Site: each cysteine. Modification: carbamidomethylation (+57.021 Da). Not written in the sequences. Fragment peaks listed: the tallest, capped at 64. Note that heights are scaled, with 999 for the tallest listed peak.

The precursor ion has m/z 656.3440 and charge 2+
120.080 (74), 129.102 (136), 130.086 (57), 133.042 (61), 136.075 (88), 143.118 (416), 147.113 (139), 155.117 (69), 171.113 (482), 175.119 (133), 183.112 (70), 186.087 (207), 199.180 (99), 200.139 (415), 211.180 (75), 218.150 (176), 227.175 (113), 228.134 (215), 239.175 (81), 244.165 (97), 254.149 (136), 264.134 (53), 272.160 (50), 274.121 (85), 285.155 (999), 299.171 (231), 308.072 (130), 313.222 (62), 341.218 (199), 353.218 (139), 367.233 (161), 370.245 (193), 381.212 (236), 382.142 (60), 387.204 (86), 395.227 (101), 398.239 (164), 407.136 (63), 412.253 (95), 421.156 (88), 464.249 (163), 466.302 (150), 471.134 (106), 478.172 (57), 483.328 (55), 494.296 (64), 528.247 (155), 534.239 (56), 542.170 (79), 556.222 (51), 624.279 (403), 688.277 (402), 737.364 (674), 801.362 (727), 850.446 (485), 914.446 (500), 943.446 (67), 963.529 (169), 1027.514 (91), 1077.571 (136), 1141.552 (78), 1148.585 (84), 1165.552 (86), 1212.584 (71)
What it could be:
1. VANLLLCM[Oxidation]YAK, confident
Elemental formula: C58H98N14O16S2; Theoretical neutral mass: 1310.6727 Da; Precursor error: +0.6 ppm; Share of listed intensity explained: 81%; Protein's organism: Homo sapiens; Neutral mass: 1310.673 Da
Assigned peaks: 285.155 (b3); 801.362 (y6); 737.364 (y6-CH4SO); 914.446 (y7); 850.446 (y7-CH4SO); 171.113 (b2); 143.118 (a2); 200.139 (y2-H2O); 624.279 (y5-CH4SO); 688.277 (y5); 381.212 (y3); 299.171 (int(ANL)); 228.134 (int(NL)); 186.087 (int(AN)); 341.218 (int(NLL)); 370.245 (a4); 218.150 (y2); 963.529 (y8-CH4SO); 398.239 (b4); 464.249 (y4-CH4SO); 528.247 (y4); 147.113 (y1); 129.102 (y1-H2O); 1077.571 (y9-CH4SO); 308.072 (int(CM[Oxidation])); 227.175 (int(LL)); 471.134 (int(CM[Oxidation]Y)); 199.180 (int(LL-CO)); 412.253 (int(ANLL)); 421.156 (int(LCM[Oxidation])); 136.075 (immonium Y); 387.204 (int(LLC)); 274.121 (int(LC)); 542.170 (int(CM[Oxidation]YA)); 494.296 (b5-NH3); 133.042 (immonium C(cam)); 382.142 (int(M[Oxidation]YA)); 130.086 (y1-NH3); 534.239 (int(LLCM[Oxidation]))

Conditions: The analysed material came from Homo sapiens. The sample: clinical group: histologically normal; time: adult; material: B cells; extract: SDS-PAGE gel protein fractionation; method: gel fractionation, LTQ Orbitrap Elite; fraction: 23. The protease used was trypsin. The experiment used HCD for fragmentation.